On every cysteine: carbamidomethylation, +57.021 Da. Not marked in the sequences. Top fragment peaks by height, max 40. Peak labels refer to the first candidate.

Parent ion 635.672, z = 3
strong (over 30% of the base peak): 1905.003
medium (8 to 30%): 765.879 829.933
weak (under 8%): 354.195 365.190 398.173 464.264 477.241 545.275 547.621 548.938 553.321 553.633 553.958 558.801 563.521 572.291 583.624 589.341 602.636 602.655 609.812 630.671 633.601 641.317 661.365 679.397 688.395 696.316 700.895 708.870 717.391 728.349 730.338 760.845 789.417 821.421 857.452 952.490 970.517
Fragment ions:
y5	477.241
y7 +AL	661.365
y8 +Q	789.417
y9 +Y	952.490
y10(2+) +H	545.275
y14(2+)	765.879
y15(2+) +K	829.933
b5	589.341
b6 +V	688.395
b9(2+) +QHY	558.801
y15-NH3(2+)	821.421
parent	1905.003
internal-VQH	365.190
internal-VVQH	464.264
ID: VFKDVVQHYQALSSAGR - confident
Modifications: none
Chemical formula: C85H133N25O25
Theoretical neutral mass: 1903.9904 Da
Backbone bonds with an ion: 9 of 16
Source protein: Uncharacterized conserved protein (SAMN05444388_10135, A0A1M5FPD4)
Residues: 153-169
Taxon: Flavobacterium johnsoniae

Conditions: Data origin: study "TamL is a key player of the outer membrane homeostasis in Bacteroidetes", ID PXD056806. The sample comes from Flavobacterium johnsoniae. Recorded for this sample: medium: CYE medium. The proteins underwent trypsin digestion. Source instrument: timsTOF Pro.